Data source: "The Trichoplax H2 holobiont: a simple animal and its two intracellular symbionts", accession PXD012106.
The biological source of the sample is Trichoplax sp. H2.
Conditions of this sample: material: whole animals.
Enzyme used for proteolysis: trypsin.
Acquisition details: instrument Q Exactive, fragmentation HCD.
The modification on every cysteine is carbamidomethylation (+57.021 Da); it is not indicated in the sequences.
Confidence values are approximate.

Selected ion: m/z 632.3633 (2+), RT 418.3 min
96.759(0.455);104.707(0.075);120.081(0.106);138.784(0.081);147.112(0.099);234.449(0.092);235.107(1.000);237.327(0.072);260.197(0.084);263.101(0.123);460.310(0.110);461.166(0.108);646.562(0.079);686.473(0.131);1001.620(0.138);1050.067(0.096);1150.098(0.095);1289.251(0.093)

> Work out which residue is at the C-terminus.
Lysine, K.

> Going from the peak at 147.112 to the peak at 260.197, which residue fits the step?
gap=113.085; residue=leucine or isoleucine (L/I); residue mass=113.084

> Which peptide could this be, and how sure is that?
* DFESVILSILK | 99%

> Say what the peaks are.
120.081 (imm F), 147.112 (y1), 235.107 (a2), 260.197 (y2), 263.101 (b2), 460.310 (y4), 461.166 (b4-H2O), 686.473 (y6), 1001.620 (y9)